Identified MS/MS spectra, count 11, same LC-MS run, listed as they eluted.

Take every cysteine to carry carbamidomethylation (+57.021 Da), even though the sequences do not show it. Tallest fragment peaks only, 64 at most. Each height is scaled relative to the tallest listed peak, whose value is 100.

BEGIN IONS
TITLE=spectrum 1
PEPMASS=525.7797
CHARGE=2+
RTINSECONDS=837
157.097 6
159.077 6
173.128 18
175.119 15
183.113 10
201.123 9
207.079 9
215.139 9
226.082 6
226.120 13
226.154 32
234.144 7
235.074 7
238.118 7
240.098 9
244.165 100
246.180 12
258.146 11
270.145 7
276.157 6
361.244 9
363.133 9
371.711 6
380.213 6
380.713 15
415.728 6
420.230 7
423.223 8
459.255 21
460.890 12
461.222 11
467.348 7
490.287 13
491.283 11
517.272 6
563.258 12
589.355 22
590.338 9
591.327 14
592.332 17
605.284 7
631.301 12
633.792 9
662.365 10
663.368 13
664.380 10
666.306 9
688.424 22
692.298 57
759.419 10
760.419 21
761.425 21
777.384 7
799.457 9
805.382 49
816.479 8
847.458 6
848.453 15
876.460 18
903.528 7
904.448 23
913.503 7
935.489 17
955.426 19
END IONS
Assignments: 361.244 y3 +TLK | 490.287 y4 +E | 589.355 y5 +V | 688.424 y6 +V | 816.479 y7 +Q | 903.528 y8 +S | 235.074 b2 +M[+15.9949]S | 363.133 b3 +Q | 904.448 b8 | 799.457 y7-NH3 | 207.079 a2 | 517.272 precursor-NH3^2
Suggested sequence: M[+15.9949]SQVVETLK (99%)
Precursor mass error: +2.0 ppm; Precursor neutral mass: 1049.545 Da

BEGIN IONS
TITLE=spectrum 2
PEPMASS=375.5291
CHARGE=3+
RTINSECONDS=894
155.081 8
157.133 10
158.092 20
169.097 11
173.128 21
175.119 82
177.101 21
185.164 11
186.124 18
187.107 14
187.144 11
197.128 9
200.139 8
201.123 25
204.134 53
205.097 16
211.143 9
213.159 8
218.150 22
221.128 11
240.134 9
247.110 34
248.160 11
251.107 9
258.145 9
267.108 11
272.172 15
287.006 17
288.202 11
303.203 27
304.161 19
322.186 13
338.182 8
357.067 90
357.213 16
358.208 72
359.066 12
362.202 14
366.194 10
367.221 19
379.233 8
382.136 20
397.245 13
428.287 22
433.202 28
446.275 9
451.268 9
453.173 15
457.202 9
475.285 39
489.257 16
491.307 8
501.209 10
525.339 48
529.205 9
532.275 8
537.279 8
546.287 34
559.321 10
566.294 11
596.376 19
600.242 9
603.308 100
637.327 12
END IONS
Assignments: 218.150 y2 +AK | 428.287 y4 +PL | 525.339 y5 +P | 596.376 y6 +A | 367.221 y7^2 +H | 489.257 y9^2 +DE | 529.205 b4 | 600.242 b5 +A | 200.139 y2-H2O | 201.123 y2-NH3 | 501.209 a4
Suggested sequence: FDEHAPPLAK (90%)
Precursor mass error: -0.7 ppm; Precursor neutral mass: 1123.565 Da

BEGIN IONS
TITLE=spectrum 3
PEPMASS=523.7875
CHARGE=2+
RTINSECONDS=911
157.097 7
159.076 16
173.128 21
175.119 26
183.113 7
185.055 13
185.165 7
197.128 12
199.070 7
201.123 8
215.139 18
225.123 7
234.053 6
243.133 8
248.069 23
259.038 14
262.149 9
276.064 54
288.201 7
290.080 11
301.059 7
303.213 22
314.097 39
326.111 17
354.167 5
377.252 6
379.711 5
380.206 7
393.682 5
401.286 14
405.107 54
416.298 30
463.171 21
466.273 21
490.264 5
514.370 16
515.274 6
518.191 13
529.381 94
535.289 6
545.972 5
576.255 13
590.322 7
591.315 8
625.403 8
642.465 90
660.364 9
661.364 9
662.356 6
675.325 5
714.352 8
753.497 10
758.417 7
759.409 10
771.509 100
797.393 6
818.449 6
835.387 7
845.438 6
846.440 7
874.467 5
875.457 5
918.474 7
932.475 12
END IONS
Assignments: 303.213 y2 +RK | 416.298 y3 +I | 529.381 y4 +L | 642.465 y5 +I | 771.509 y6 +E | 466.273 y7^2 +C | 276.064 b2 +DC | 405.107 b3 +E | 518.191 b4 +I | 753.497 y6-H2O | 377.252 y6-H2O^2 | 248.069 a2 | 515.274 precursor-NH3^2 | 215.139 int. EI-CO | 225.123 int. EI-H2O | 243.133 int. EI | 290.080 int. CE
Suggested sequence: DCEILIRK (99%)
Precursor mass error: +1.4 ppm; Precursor neutral mass: 1045.560 Da

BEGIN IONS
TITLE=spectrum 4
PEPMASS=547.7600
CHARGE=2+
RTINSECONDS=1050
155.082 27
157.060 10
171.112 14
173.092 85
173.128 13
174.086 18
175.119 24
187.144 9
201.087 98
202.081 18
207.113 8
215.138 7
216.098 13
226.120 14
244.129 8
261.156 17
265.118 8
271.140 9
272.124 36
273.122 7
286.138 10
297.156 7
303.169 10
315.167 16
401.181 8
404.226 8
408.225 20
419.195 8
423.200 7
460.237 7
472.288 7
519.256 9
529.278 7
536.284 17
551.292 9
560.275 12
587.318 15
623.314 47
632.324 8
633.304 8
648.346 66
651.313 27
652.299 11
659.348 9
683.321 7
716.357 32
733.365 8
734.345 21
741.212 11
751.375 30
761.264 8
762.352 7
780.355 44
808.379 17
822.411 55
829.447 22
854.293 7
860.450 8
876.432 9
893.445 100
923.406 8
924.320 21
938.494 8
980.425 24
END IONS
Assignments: 175.119 y1 +R | 423.200 y3 +M[+15.9949]T | 536.284 y4 +L | 651.313 y5 +D | 780.355 y6 +E | 893.445 y7 +L | 202.081 b2 +NS | 315.167 b3 +L | 472.288 y4-CH4SO | 519.256 y4-NH3 | 587.318 y5-CH4SO | 633.304 y5-H2O | 716.357 y6-CH4SO | 762.352 y6-H2O | 297.156 b3-H2O | 174.086 a2
Suggested sequence: NSLEDLM[+15.9949]TR (99%)
Precursor mass error: -1.8 ppm; Precursor neutral mass: 1093.505 Da

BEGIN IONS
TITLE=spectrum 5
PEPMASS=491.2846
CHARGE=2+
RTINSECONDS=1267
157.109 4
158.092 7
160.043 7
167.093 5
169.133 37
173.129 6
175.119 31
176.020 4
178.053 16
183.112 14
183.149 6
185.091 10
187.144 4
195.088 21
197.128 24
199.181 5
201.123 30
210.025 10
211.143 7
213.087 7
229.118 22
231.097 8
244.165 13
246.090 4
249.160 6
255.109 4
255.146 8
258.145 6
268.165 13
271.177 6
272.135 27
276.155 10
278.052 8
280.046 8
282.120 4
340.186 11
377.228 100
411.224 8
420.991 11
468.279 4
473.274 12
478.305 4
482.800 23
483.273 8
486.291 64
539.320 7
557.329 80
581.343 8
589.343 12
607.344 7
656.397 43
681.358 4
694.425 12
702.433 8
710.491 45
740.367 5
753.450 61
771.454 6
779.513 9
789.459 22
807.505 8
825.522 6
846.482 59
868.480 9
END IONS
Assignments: 276.155 y2 +EK | 486.291 y4 +PL | 557.329 y5 +A | 656.397 y6 +V | 753.450 y7 +P | 377.228 y7^2 | 868.480 y8 +D | 229.118 b2 +ID | 258.145 y2-H2O | 468.279 y4-H2O | 539.320 y5-H2O | 201.123 a2 | 169.133 int. PV-CO | 183.149 int. PL-CO | 185.091 int. DP-CO | 197.128 int. PV | 211.143 int. PL | 213.087 int. DP | 268.165 int. PVA | 340.186 int. PLE | 411.224 int. APLE | 478.305 int. PVAPL | 607.344 int. PVAPLE
Suggested sequence: IDPVAPLEK (99%)
Precursor mass error: +0.4 ppm; Precursor neutral mass: 980.555 Da

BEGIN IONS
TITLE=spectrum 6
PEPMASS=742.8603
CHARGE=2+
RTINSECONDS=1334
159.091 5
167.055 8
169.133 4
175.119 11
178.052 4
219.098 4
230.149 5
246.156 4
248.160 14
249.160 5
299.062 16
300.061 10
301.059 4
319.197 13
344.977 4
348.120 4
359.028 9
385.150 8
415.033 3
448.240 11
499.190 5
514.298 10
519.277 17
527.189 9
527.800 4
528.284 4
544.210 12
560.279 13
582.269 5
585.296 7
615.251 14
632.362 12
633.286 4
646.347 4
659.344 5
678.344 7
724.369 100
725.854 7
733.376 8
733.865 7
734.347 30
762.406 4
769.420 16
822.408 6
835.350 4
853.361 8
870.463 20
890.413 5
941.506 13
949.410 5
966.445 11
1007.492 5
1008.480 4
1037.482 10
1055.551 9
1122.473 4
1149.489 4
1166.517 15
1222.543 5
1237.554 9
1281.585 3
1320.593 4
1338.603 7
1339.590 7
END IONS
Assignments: 248.160 y2 +TK | 319.197 y3 +A | 448.240 y4 +E | 519.277 y5 +A | 632.362 y6 +L | 769.420 y7 +H | 870.463 y8 +T | 941.506 y9 +A | 1055.551 y10 +N | 528.284 y10^2 | 585.296 y11^2 +N | 544.210 b5 | 615.251 b6 +A | 853.361 b8 +TH | 966.445 b9 +L | 1037.482 b10 +A | 1166.517 b11 +E | 1237.554 b12 +A | 1338.603 b13 +T | 230.149 y2-H2O | 678.344 y13-H2O^2 | 527.189 b5-NH3 | 835.350 b8-H2O | 949.410 b9-NH3 | 1149.489 b11-NH3 | 1320.593 b13-H2O | 733.865 precursor-H2O^2 | 734.347 precursor-NH3^2
Suggested sequence: [-17.0265]-QGFNNATHLAEATK (99%)
Precursor mass error: +0.3 ppm; Precursor neutral mass: 1483.706 Da

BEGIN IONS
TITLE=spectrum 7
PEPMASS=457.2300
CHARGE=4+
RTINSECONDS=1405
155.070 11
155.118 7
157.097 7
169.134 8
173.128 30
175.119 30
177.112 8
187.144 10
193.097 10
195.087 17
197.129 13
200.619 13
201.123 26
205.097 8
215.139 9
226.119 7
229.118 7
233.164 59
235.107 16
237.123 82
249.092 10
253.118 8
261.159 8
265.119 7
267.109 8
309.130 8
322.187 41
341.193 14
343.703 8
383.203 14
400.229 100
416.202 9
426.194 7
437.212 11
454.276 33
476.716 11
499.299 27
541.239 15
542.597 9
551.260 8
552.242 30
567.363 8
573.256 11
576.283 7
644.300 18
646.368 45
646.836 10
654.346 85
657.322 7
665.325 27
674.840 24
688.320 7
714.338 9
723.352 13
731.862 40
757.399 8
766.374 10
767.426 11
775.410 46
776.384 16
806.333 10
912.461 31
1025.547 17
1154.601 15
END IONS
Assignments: 175.119 y1 +R | 400.229 y3 +PQ | 200.619 y3^2 | 499.299 y4 +V | 646.368 y5 +F | 775.410 y6 +E | 912.461 y7 +H | 1025.547 y8 +L | 1154.601 y9 +E | 674.840 y11^2 +GH | 731.862 y12^2 +N | 542.597 y13^3 +Y | 576.283 y14^3 +T | 201.123 b2 +VT | 551.260 b14^3 | 383.203 y3-NH3 | 757.399 y6-H2O | 723.352 y12-NH3^2 | 173.128 a2 | 169.134 int. VP-CO | 195.087 int. GH | 197.129 int. VP | 226.119 int. PQ | 237.123 int. TY-CO | 265.119 int. TY | 267.109 int. HE | 309.130 int. NGH | 437.212 int. GHEL
Suggested sequence: VTYNGHELHEFVPQR (99%)
Precursor mass error: +0.1 ppm; Precursor neutral mass: 1824.891 Da

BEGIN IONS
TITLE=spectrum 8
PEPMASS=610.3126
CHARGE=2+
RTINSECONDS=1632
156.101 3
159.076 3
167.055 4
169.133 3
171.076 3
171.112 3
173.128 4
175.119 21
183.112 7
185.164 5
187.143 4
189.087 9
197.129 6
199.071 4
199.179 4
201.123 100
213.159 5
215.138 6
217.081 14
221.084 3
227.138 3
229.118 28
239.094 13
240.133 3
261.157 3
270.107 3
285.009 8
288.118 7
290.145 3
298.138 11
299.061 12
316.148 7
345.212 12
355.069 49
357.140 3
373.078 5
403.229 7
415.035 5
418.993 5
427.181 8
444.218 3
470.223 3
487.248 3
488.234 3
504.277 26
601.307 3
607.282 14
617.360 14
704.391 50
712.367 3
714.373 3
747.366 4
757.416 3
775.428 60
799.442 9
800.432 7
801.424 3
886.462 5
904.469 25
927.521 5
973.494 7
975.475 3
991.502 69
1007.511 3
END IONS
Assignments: 175.119 y1 +R | 290.145 y2 +D | 403.229 y3 +L | 504.277 y4 +T | 617.360 y5 +I | 704.391 y6 +S | 775.428 y7 +A | 904.469 y8 +E | 991.502 y9 +S | 229.118 b2 +DL | 316.148 b3 +S | 487.248 y4-NH3 | 757.416 y7-H2O | 886.462 y8-H2O | 973.494 y9-H2O | 298.138 b3-H2O | 427.181 b4-H2O | 201.123 a2 | 601.307 precursor-H2O^2 | 159.076 int. AS | 187.143 int. IT-CO | 189.087 int. SE-CO | 197.129 int. IT-H2O | 199.071 int. SE-H2O | 215.138 int. IT | 217.081 int. SE | 270.107 int. SEA-H2O | 288.118 int. SEA
Suggested sequence: DLSEASITLDR (99%)
Precursor mass error: +1.2 ppm; Precursor neutral mass: 1218.611 Da

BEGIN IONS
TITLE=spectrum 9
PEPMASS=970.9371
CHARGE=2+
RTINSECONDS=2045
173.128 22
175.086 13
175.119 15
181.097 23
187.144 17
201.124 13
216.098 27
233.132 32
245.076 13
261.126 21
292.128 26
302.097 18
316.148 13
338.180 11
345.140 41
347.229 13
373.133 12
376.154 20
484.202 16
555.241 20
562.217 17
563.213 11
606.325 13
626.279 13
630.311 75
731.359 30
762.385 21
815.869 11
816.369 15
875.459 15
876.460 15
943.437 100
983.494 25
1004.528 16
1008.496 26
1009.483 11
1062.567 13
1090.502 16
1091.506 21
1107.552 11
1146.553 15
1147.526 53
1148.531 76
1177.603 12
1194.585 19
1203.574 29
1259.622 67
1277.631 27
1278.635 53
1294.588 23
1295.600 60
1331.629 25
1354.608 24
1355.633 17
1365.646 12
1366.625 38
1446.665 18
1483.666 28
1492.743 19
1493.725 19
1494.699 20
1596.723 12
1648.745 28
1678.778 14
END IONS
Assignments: 347.229 y3 +LSK | 606.325 y5 +CV | 1008.496 y8 +CLE | 1107.552 y9 +V | 1194.585 y10 +S | 1354.608 y11 +C | 1483.666 y12 +E | 1596.723 y13 +I | 216.098 b2 +SQ | 345.140 b3 +E
Suggested sequence: SQEIECSVCLECVLSK (90%)
Precursor mass error: -4.8 ppm; Precursor neutral mass: 1939.860 Da

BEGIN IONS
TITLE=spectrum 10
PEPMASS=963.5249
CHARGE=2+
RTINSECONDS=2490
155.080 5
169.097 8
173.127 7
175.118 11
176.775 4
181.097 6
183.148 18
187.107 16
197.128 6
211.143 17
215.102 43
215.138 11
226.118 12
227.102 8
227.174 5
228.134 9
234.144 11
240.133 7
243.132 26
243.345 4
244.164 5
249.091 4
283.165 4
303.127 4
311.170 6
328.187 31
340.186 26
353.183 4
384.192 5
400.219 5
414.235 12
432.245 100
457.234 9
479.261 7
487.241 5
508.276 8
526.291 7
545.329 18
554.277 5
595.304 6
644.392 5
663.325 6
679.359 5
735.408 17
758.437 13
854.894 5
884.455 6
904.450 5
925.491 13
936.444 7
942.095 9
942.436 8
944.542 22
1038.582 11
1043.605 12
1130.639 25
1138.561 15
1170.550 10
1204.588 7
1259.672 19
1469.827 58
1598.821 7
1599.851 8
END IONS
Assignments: 234.144 y2 +SK | 432.245 y4 +PT | 545.329 y5 +I | 644.392 y6 +V | 758.437 y7 +N | 944.542 y9 +SV | 1043.605 y10 +V | 1130.639 y11 +S | 1259.672 y12 +E | 1469.827 y14 +PL | 735.408 y14^2 | 215.102 b2 +DV | 328.187 b3 +I | 457.234 b4 +E | 554.277 b5 +P | 414.235 y4-H2O | 187.107 a2 | 183.148 int. PL-CO | 211.143 int. PL | 215.138 int. IE-CO | 227.102 int. EP | 243.132 int. IE | 340.186 int. IEP | 400.219 int. VSVN
Suggested sequence: DVIEPLESVSVNVIPTSK (99%)
Precursor mass error: -0.2 ppm; Precursor neutral mass: 1925.035 Da

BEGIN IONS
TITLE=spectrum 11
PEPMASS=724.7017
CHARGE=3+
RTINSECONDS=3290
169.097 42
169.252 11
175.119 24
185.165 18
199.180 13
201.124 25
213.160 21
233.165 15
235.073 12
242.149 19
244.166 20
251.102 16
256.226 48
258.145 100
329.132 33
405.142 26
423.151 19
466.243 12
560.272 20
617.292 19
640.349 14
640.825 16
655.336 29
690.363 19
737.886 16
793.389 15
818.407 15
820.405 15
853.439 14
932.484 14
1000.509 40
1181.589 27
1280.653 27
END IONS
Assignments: 258.145 y3 +PAA | 793.389 y8 | 242.149 b2 +IQ | 655.336 b6 | 818.407 b7 +Y | 1181.589 b10 +LSY | 1280.653 b11 +V | 1000.509 b9-H2O | 423.151 int. STSM[+15.9949]
Suggested sequence: IQDGLQYLSYVVISTSM[+15.9949]PAA (90%)
Precursor mass error: +0.6 ppm; Precursor neutral mass: 2171.083 Da

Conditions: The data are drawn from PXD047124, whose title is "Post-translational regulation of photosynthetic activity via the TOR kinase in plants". Source species: Nicotiana benthamiana. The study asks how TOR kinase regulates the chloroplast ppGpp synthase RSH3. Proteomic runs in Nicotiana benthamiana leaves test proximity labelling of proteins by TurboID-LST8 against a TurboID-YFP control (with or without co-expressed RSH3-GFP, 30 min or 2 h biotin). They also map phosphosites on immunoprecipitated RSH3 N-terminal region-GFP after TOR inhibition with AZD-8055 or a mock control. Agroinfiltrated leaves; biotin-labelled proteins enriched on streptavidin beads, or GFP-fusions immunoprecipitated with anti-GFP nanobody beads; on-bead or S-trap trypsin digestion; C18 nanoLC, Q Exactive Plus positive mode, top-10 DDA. Sample conditions: material: leaf; treatment: biotin labelling; extract: streptavidin enrichment of biotinylated proteins. Digestion protease: trypsin. Note that fragmentation was by HCD.